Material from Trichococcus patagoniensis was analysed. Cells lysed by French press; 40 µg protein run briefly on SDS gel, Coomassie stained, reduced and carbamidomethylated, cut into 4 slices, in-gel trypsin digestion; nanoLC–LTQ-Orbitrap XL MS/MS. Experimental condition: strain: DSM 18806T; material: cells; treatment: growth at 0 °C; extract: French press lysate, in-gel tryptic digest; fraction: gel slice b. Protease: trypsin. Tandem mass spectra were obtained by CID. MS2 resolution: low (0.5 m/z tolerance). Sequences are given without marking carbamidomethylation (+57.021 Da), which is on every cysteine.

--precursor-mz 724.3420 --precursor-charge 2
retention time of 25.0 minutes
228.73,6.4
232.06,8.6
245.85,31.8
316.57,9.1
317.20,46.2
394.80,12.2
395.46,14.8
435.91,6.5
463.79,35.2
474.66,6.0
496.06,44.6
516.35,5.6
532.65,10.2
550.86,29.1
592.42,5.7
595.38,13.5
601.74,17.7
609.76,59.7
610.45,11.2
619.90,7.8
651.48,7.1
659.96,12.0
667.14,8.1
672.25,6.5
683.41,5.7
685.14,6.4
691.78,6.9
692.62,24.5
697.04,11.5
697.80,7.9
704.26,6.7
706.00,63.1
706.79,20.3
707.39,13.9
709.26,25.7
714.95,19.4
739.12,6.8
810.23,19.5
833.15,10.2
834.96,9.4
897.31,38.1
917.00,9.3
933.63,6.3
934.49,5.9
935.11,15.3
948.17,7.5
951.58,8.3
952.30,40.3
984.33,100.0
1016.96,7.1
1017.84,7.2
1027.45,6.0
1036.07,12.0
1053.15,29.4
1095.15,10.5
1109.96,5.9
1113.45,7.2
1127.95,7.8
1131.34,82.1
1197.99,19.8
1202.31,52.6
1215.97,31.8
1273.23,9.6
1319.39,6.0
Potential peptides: {"NMAFSSTNVTYGR": "confident, 99%"}
Modifications: none
Formula: C61H94N18O21S
Monoisotopic mass: 1446.6562 Da
Precursor error: +9.2 ppm
Share of listed intensity explained: 59%
Bond coverage: 12 of 12
Protein match: P-type Ca(2+) transporter (C8U37_10563, A0A2T5IMW7)
Taxon: Trichococcus patagoniensis
Stretches of unproven order: none
Fragment assignments:
  232.06 y2
  394.80 y3
  496.06 y4
  595.38 y5
  709.26 y6
  810.23 y7
  897.31 y8
  984.33 y9
  1131.34 y10
  1202.31 y11
  601.74 y11++
  667.14 y12++
  245.85 b2
  317.20 b3
  463.79 b4
  550.86 b5
  739.12 b7
  952.30 b9
  1053.15 b10
  1273.23 b12
  1113.45 y10-H2O
  228.73 b2-NH3
  619.90 b6-H2O
  935.11 b9-NH3
  435.91 a4
  714.95 prec-H2O++